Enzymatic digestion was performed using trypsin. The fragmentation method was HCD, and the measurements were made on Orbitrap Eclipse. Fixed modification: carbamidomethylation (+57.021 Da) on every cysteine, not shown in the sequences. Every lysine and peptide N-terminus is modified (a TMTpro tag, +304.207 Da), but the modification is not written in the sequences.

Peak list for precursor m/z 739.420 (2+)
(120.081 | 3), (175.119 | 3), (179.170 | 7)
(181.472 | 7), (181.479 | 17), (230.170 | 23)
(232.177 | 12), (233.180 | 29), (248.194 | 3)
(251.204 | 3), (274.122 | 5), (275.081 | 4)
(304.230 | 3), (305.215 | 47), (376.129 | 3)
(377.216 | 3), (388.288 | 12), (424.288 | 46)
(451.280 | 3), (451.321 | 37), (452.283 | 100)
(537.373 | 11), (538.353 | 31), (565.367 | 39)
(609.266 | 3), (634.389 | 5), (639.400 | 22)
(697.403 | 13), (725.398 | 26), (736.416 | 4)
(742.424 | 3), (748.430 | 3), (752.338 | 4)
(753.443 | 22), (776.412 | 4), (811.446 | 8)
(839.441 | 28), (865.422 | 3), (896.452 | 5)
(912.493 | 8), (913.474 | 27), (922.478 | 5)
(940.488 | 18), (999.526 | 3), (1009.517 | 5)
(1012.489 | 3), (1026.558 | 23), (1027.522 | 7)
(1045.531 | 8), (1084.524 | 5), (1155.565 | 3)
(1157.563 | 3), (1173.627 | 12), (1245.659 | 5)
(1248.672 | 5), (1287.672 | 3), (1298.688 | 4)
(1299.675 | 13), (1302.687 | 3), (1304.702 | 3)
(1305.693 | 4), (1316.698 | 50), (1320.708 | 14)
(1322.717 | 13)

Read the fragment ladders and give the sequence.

In neutral form, the 2+ precursor at m/z 739.420 has a mass of 1476.825 Da.

Here is the y series, read from the C-terminus and starting from water plus a proton (19.018):
y1 451.321: +432.303 = K(+304.21)
y2 538.353: +87.032 = S
y3 639.400: +101.047 = T
y4 753.443: +114.043 = N
y5 913.474: +160.031 = C(+57.02)
y6 1026.558: +113.084 = L/I
Delta (MH+ - last y): 451.27 = F with the terminal +304.21

b ladder, read from the N-terminal end, beginning with a proton (1.007):
b1 452.283: +451.276 = F with the terminal +304.21
b2 565.367: +113.084 = L/I
b3 725.398: +160.031 = C(+57.02)
b4 839.441: +114.043 = N
b5 940.488: +101.047 = T
b6 1027.522: +87.034 = S
The whole peptide (MH+ - H2O) lies 432.30 above the last b ion, matching K(+304.21)

The matched peptide is FLCNTSK, calculated mass 1476.826 Da. The masses do not tell L from I, so that choice is not read from the ladders.

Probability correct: 0.99
Annotation: y1 +K (451.321), y2 +S (538.353), y3 +T (639.400), y4 +N (753.443), y5 +C (913.474), y6 +L (1026.558), b1 +F (452.283), b2 +L (565.367), b3 +C (725.398), b4 +N (839.441), b5 +T (940.488), b6 +S (1027.522), y4-NH3 (736.416), y5-NH3 (896.452), b5-H2O (922.478), b6-H2O (1009.517), a1 (424.288), a2 (537.373), a3 (697.403), a4 (811.446), a5 (912.493), a6 (999.526), int(LC) (274.122), int(CN) (275.081), int(CNT) (376.129), imm. F (120.081), cleaved tag (305.215)